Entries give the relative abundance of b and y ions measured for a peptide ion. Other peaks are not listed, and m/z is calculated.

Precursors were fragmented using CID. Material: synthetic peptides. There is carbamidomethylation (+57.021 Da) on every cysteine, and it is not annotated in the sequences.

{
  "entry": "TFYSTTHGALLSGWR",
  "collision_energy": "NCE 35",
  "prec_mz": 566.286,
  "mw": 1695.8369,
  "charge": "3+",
  "mz": [175.119,181.103,249.123,253.130,309.672,361.198,366.214,401.732,412.187,418.220,419.690,430.243,448.201,483.719,498.772,499.219,505.252,540.261,549.296,596.803,599.820,600.266,618.336,640.320,643.336,668.830,701.314,724.868,731.420,798.402,802.457,838.373,859.478,895.394,966.432,996.537,1079.516,1192.600,1336.653],
  "intensity": [0.3,0.1,7.6,0.3,1.3,1.2,0.8,0.5,1.6,6.5,1.6,0.1,0.3,3.1,1.8,1.8,13.4,7.8,4.8,10.0,3.4,3.4,6.5,7.5,10.0,1.2,0.6,100.0,2.3,1.7,0.3,0.2,0.6,0.1,2.4,0.1,3.5,0.1,0.1],
  "annotation": ["y1+","y2++","b2+","y4++","y5++","y2+","y6++","y7++","b3+","y3+","b7++","y8++","b8++","b9++","y9++","b4+","y4+","b10++","y10++","b11++","y11++","b5+","y5+","b12++","y12++","b13++","b6+","y13++","y6+","y14++","y7+","b7+","y8+","b8+","b9+","y9+","b10+","b11+","b13+"]
}

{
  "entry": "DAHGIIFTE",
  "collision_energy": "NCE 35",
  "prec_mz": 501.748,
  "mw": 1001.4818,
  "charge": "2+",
  "mz": [148.060,191.079,247.622,377.698,396.177,408.716,444.235,494.236,509.261,607.320,622.345,679.366,754.388,816.425,855.436,887.462],
  "intensity": [0.3,0.1,0.1,1.0,47.2,0.2,0.4,16.5,20.0,100.0,0.2,1.3,86.5,0.6,77.8,0.1],
  "annotation": ["y1+","b4++","b5++","b7++","y3+","y7++","y8++","b5+","y4+","b6+","y5+","y6+","b7+","y7+","b8+","y8+"]
}

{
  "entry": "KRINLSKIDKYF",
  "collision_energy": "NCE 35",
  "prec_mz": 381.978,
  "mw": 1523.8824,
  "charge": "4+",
  "mz": [166.086,171.448,209.143,229.126,238.154,256.669,271.822,280.852,286.639,300.832,313.211,318.547,329.150,343.181,356.727,356.889,376.541,407.229,414.236,420.774,450.745,457.245,466.270,477.316,507.287,512.330,534.830,564.308,572.271,620.850,625.414,680.409,685.356,712.446,813.451,900.483,953.625],
  "intensity": [37.7,1.1,4.0,1.2,0.2,2.1,0.2,0.2,0.4,3.2,29.0,10.7,19.0,54.4,6.2,6.2,3.2,7.9,16.7,23.8,42.6,13.9,100.0,1.1,28.4,1.1,3.2,11.3,43.4,17.2,2.5,0.2,8.1,2.8,1.1,0.9,0.2],
  "annotation": ["y1+","b4+++","b5+++","y3++","b6+++","b4++","y6+++","b7+++","y4++","y7+++","b5++","b8+++","y2+","y5++","b6++","b9+++","y9+++","y6++","y10+++","b7++","y7++","y3+","y11+++","b8++","y8++","b4+","b9++","y9++","y4+","y10++","b5+","b11++","y5+","b6+","y6+","y7+","b8+"]
}

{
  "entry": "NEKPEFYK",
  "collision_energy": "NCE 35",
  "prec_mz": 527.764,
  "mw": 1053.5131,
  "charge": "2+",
  "mz": [244.093,310.176,342.174,372.188,373.179,406.221,454.711,457.245,469.241,470.742,586.287,598.283,683.340,745.352,811.435,908.415,940.477],
  "intensity": [11.0,11.0,0.8,2.9,0.4,9.5,0.3,14.4,0.7,10.1,1.9,7.6,100.0,7.3,38.3,12.7,1.8],
  "annotation": ["b2+","y2+","y5++","b3+","b6++","y6++","b7++","y3+","b4+","y7++","y4+","b5+","y5+","b6+","y6+","b7+","y7+"]
}

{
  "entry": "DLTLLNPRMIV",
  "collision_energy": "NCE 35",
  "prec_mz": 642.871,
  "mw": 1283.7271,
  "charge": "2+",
  "mz": [229.118,231.170,330.166,362.211,365.207,421.749,443.250,462.269,478.292,518.312,527.789,528.815,556.334,584.331,615.365,670.377,729.408,767.430,842.492,923.531,955.576,1054.571,1056.623,1167.655,1169.708],
  "intensity": [2.6,2.0,11.0,1.8,0.1,0.7,17.0,1.7,2.2,6.7,28.8,21.3,46.1,97.9,77.1,25.7,100.0,1.4,47.1,7.6,14.0,22.6,6.3,2.9,0.4],
  "annotation": ["b2+","y2+","b3+","y3+","y6++","y7++","b4+","b8++","y8++","y4+","b9++","y9++","b5+","b10++","y5+","b6+","y6+","b7+","y7+","b8+","y8+","b9+","y9+","b10+","y10+"]
}

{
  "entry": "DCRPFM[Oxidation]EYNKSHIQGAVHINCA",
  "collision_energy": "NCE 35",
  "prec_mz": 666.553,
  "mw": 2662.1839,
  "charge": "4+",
  "mz": [250.086,265.113,276.065,307.639,338.647,357.174,364.129,392.692,407.205,412.165,421.203,432.166,436.216,453.194,476.686,477.213,482.204,485.232,516.928,527.891,529.219,541.774,558.218,565.585,571.283,610.304,614.271,614.297,615.239,650.958,676.287,679.287,683.980,712.331,713.340,744.682,767.362,774.889,784.377,791.332,796.716,805.376,823.323,841.398,847.874,856.420,858.719,911.904,920.942,952.365,969.457,975.933,994.459,1025.467,1082.541,1115.428,1116.520,1150.539,1194.570,1207.560,1219.600,1229.471,1306.632,1444.598],
  "intensity": [9.4,0.5,19.1,2.3,3.3,5.1,11.1,4.6,1.6,10.5,3.3,10.3,5.3,3.0,17.0,13.8,4.3,7.8,9.7,13.6,10.9,12.4,27.7,17.4,17.3,27.2,31.5,31.5,20.4,96.8,10.9,6.6,6.4,17.2,14.6,15.1,78.7,17.2,22.8,100.0,19.3,82.3,16.8,38.8,25.8,26.3,24.8,13.5,10.1,23.2,6.1,6.8,8.7,20.8,3.1,7.9,5.2,0.3,0.6,0.2,0.9,2.3,0.1,0.3],
  "annotation": ["y2+","b4++","b2+","y5++","b5++","y6++","y3+","y7++","y11+++","b6++","y8++","b3+","y12+++","b10+++","b7++","y4+","b11+++","y9++","y14+++","b12+++","b4+","y10++","b8++","b13+++","y15+++","y11++","y5+","y16+++","b9++","b16+++","b5+","b10++","b17+++","y18+++","y6+","y19+++","b19+++","y14++","y7+","b12++","y20+++","b20+++","b6+","y8+","b13++","y15++","b21+++","b14++","y16++","b7+","y9+","b16++","y17++","b17++","y10+","b8+","y19++","b19++","y20++","b20++","y11+","b9+","y12+","b11+"]
}

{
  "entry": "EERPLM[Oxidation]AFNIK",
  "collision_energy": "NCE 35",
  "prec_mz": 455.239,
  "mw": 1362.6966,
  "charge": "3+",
  "mz": [130.602,147.113,208.100,259.092,260.197,261.158,296.676,313.169,370.194,374.240,386.687,415.194,422.205,426.736,475.262,512.246,521.308,553.313,592.345,609.303,625.330,739.381,772.366,852.465,1104.514],
  "intensity": [0.1,0.9,0.2,0.2,0.9,1.9,8.2,0.2,22.2,4.6,1.1,0.5,0.8,0.6,5.7,0.4,19.6,5.4,100.0,3.1,1.2,14.0,0.4,0.3,0.1],
  "annotation": ["y2++","y1+","b3++","b2+","y2+","y4++","y5++","b5++","y6++","y3+","b6++","b3+","b7++","y7++","y8++","b4+","y4+","y9++","y5+","b10++","b5+","y6+","b6+","y7+","b9+"]
}

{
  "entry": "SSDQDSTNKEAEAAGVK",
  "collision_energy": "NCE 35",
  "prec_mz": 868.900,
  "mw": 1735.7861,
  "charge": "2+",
  "mz": [246.181,290.098,303.203,374.240,418.157,445.277,482.204,533.184,559.296,574.320,582.244,602.812,620.216,645.357,646.766,660.326,682.284,717.803,721.263,724.355,746.313,774.399,781.868,795.848,825.384,835.306,902.494,963.401,1016.537,1092.444,1117.585,1163.481,1204.617,1292.524,1319.644,1363.561,1434.598,1491.619,1562.729,1590.688],
  "intensity": [1.6,1.3,29.6,29.4,10.6,53.9,7.2,26.1,6.7,39.7,8.3,15.4,7.6,58.3,5.7,10.3,12.0,16.0,14.7,100.0,17.8,62.5,59.7,11.5,86.6,23.2,47.4,9.0,43.5,32.6,48.3,28.8,81.3,44.7,36.6,22.8,19.9,22.1,2.3,15.5],
  "annotation": ["y2+","b3+","y3+","y4+","b4+","y5+","b9++","b5+","y11++","y6+","b11++","y12++","b6+","y7+","b12++","y13++","b13++","b14++","b7+","y14++","b15++","y8+","y15++","b16++","y16++","b8+","y9+","b9+","y10+","b10+","y11+","b11+","y12+","b12+","y13+","b13+","b14+","b15+","y15+","b16+"]
}

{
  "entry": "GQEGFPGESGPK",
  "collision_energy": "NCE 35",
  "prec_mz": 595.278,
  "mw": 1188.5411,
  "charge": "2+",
  "mz": [186.087,244.166,301.187,315.130,336.172,372.151,388.219,409.706,517.262,519.220,566.767,574.283,616.273,671.336,673.294,802.337,818.404,875.426,889.369,946.390,1004.468,1043.443],
  "intensity": [5.3,0.5,1.0,8.1,2.9,2.2,4.0,0.3,0.6,42.8,0.8,3.1,1.1,100.0,0.6,2.0,8.3,26.3,0.8,0.4,24.6,0.3],
  "annotation": ["b2+","y2+","y3+","b3+","y7++","b4+","y4+","y8++","y5+","b5+","y11++","y6+","b6+","y7+","b7+","b8+","y8+","y9+","b9+","b10+","y10+","b11+"]
}

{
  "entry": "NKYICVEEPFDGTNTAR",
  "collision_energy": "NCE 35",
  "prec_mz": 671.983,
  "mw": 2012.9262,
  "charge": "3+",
  "mz": [231.127,243.145,246.156,260.150,310.162,340.165,347.204,367.675,406.208,441.209,454.221,461.247,489.736,518.742,519.293,554.257,562.294,567.268,618.778,619.316,640.803,668.312,679.323,698.316,726.827,734.343,748.328,777.351,778.392,804.870,834.372,881.411,884.896,886.401,907.434,950.449,978.464,1036.477,1107.506,1133.530,1236.549,1280.598,1335.618],
  "intensity": [0.9,6.7,3.2,2.8,0.6,2.6,4.7,1.4,3.2,2.9,11.7,11.2,100.0,24.7,50.7,19.3,9.7,38.1,24.0,49.7,12.3,0.6,8.0,33.1,5.2,31.3,43.4,7.7,34.2,3.9,5.5,7.9,5.5,11.1,24.4,0.8,56.2,67.1,7.3,4.1,4.6,0.9,0.2],
  "annotation": ["y4++","b2+","y2+","b4++","y6++","b5++","y3+","y7++","b3+","y8++","b7++","y4+","y9++","b8++","b4+","y10++","y5+","b9++","y11++","y6+","b10++","y12++","b5+","b11++","b12++","y7+","y13++","b13++","b6+","y14++","b14++","y8+","b15++","y15++","b7+","y16++","y9+","b8+","y10+","b9+","y11+","b10+","y12+"]
}

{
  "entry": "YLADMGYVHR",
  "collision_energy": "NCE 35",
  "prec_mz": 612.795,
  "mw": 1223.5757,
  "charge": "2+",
  "mz": [175.119,277.155,312.178,316.169,348.192,381.689,411.246,439.203,463.219,474.721,525.739,531.263,574.310,594.259,631.331,651.281,762.372,814.344,877.398,913.412,948.436,1050.471,1061.520],
  "intensity": [1.9,29.1,12.2,0.5,7.0,9.5,20.6,5.5,22.8,69.8,5.4,18.8,15.2,15.1,59.9,4.0,52.7,7.4,37.5,5.2,100.0,14.0,2.6],
  "annotation": ["y1+","b2+","y2+","y5++","b3+","y6++","y3+","y7++","b4+","y8++","b9++","y9++","y4+","b5+","y5+","b6+","y6+","b7+","y7+","b8+","y8+","b9+","y9+"]
}

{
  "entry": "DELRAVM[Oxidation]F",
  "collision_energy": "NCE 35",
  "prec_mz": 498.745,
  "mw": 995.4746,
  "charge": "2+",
  "mz": [166.086,245.077,293.153,313.122,320.168,342.687,358.161,376.710,412.190,441.231,483.227,514.262,585.299,639.328,684.367,752.412,831.403,881.455],
  "intensity": [21.0,18.3,0.1,77.7,0.2,2.1,5.7,1.7,8.3,1.1,6.5,10.6,9.6,14.7,100.0,22.3,58.3,0.1],
  "annotation": ["y1+","b2+","b5++","y2+","y5++","b6++","b3+","y6++","y3+","y7++","y4+","b4+","b5+","y5+","b6+","y6+","b7+","y7+"]
}

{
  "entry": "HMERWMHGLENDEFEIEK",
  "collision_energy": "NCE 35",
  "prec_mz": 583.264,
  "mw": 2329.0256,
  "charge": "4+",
  "mz": [185.422,195.123,247.448,269.107,276.155,291.128,333.179,336.815,355.822,389.239,393.516,398.149,436.531,455.214,487.228,504.718,512.235,518.282,530.908,533.229,554.250,589.771,592.935,604.924,633.298,644.969,647.938,654.292,661.809,665.350,687.983,711.314,728.647,730.339,731.663,740.330,768.827,794.393,833.348,871.370,888.898,906.883,909.420,971.404,1008.429,1023.463,1027.946,1031.470,1065.451,1092.467,1152.505,1178.535,1322.611],
  "intensity": [0.9,0.7,0.7,2.0,7.9,0.3,13.6,2.7,5.3,19.9,11.4,2.8,50.6,6.2,2.3,15.3,9.1,39.8,1.0,25.7,2.6,16.5,1.5,9.5,3.0,2.5,24.8,35.8,1.9,100.0,3.5,30.5,9.4,1.6,2.8,1.6,39.8,26.7,43.4,4.2,0.5,6.4,13.7,11.6,1.0,8.4,0.8,0.1,0.2,0.2,1.0,0.1,0.1],
  "annotation": ["b4+++","y3++","b5+++","b2+","y2+","b6+++","y5++","b7+++","b8+++","y3+","b9+++","b3+","b10+++","y7++","y12+++","b7++","y8++","y4+","y13+++","b8++","b4+","b9++","y14+++","b14+++","y10++","y15+++","b15+++","b10++","y11++","y5+","y16+++","b11++","b17+++","y12++","y17+++","b5+","b12++","y6+","b13++","b6+","y14++","b14++","y7+","b15++","b7+","y8+","b16++","y16++","b8+","b17++","y9+","b9+","y11+"]
}